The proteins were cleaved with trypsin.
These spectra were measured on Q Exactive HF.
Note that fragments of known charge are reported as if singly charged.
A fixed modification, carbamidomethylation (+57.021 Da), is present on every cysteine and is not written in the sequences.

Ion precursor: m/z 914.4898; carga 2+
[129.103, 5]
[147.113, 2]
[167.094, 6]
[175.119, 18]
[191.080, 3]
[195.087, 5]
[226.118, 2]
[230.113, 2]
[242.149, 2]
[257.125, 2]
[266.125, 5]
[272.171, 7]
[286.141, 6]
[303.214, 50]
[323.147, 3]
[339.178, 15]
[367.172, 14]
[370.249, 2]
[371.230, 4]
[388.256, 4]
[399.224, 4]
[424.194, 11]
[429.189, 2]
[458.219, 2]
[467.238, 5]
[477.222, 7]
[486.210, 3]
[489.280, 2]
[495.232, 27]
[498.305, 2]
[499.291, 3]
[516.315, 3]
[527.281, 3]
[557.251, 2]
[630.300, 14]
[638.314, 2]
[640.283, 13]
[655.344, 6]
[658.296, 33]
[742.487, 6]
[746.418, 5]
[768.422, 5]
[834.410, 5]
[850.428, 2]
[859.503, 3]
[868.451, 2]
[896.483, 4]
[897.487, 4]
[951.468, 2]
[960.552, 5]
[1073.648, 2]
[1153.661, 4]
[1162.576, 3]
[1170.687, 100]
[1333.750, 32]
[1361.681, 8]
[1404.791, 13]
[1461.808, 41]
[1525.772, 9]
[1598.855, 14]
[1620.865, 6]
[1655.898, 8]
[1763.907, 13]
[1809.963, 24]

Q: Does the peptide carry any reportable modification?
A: The answer is no.

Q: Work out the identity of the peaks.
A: 175.119 is y1, 303.214 is y2, 489.280 is y4, 746.418 is y7, 859.503 is y8, 960.552 is y9, 1170.687 is y11, 1333.750 is y12, 1404.791 is y13, 1461.808 is y14, 1598.855 is y15, 1655.898 is y16, 230.113 is b3, 367.172 is b4, 424.194 is b5, 495.232 is b6, 658.296 is b7, 1525.772 is b16, 1153.661 is y11-NH3, 477.222 is b6-H2O, 640.283 is b7-H2O, 850.428 is b9-H2O, 951.468 is b10-H2O, 339.178 is a4, 467.238 is a6, 630.300 is a7, 167.094 is GH-CO internal, 195.087 is GH internal, 242.149 is GLA internal, 266.125 is AGH internal, 323.147 is AGHG internal, 371.230 is LSGL internal, 429.189 is HGAY internal

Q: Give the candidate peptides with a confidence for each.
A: TAGHGAYPLTLSGLADKR, 0.99

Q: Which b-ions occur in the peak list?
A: b3, b4, b5, b6, b7 and b16.

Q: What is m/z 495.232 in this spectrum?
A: The annotation at m/z 495.232 is b6, which stands for the first 6 residues (TAGHGA), charge 1+.

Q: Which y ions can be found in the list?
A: y1, y2, y4, y7, y8, y9, y11, y12, y13, y14, y15 and y16.